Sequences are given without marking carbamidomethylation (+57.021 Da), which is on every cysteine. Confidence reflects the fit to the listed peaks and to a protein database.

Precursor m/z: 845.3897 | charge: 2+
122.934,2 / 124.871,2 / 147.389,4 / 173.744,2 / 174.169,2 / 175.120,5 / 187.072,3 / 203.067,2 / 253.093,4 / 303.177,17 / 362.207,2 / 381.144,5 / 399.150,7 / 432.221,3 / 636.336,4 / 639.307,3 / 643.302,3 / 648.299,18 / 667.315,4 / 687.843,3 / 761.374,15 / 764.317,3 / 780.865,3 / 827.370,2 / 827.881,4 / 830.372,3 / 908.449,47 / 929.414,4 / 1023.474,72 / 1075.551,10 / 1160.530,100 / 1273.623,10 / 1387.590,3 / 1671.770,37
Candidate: EGETLHDFISEEQR
Confidence in the match: very strong, 99%
Modified residues: none
Formula: C71H108N20O28
Calculated mass: 1688.7642 Da
Precursor mass error: +0.4 ppm
Cleavages seen: 12 of 13
Protein's organism: Trichoplusia ni
Termini: one end was not made by the enzyme
Explained peaks:
ion	m/z
y1 +R	175.120
y2 +Q	303.177
y3 +E	432.221
y5 +SE	648.299
y6 +I	761.374
y7 +F	908.449
y8 +D	1023.474
y9 +H	1160.530
y10 +L	1273.623
y11 2+ +T	687.843
y13 2+ +GE	780.865
b2 +EG	187.072
b6	667.315
b8 +DF	929.414
b12	1387.590
b4-H2O	399.150
b7-H2O	764.317
a6	639.307
HD internal	253.093

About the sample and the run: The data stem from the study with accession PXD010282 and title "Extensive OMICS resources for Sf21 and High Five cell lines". Species listed for the study: Spodoptera frugiperda and Trichoplusia ni. Sample conditions: strain: High Five; material: cells; extract: tryptic peptides, high pH reversed-phase prefractionated; method: MaxQuant Andromeda peak list, HCD FTMS. Peptides were produced with trypsin as the protease. Note that fragments of known charge are reported as if singly charged.